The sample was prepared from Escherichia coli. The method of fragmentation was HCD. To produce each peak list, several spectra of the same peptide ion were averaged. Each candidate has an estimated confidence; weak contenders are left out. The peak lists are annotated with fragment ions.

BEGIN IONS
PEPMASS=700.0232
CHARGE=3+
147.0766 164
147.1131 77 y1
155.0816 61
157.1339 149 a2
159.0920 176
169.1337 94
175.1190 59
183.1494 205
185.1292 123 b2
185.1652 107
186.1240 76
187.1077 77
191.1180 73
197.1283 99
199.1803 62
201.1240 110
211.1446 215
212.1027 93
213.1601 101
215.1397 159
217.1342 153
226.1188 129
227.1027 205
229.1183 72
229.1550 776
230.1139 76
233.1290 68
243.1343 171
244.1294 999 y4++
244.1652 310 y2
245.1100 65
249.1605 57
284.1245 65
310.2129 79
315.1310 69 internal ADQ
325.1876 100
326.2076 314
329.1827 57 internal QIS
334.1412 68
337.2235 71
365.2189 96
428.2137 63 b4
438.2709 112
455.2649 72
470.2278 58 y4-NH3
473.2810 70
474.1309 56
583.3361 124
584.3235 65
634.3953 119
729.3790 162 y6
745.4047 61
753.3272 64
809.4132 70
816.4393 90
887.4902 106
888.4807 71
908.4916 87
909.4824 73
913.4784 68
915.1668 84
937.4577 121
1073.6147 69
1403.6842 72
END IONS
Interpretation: IADQISD(co2)AVLDAILEQDPK
P(correct): 0.90
Modifications: carboxylation on D7
Chemical formula: C90H148N22O35
Theoretical neutral mass: 2097.0477 Da
Share of listed intensity explained: 25%
Cleavages seen: 6 of 18
Stretches of unproven order: I1-A2, D3-Q4, I5-I13, L14-E15, Q16-D17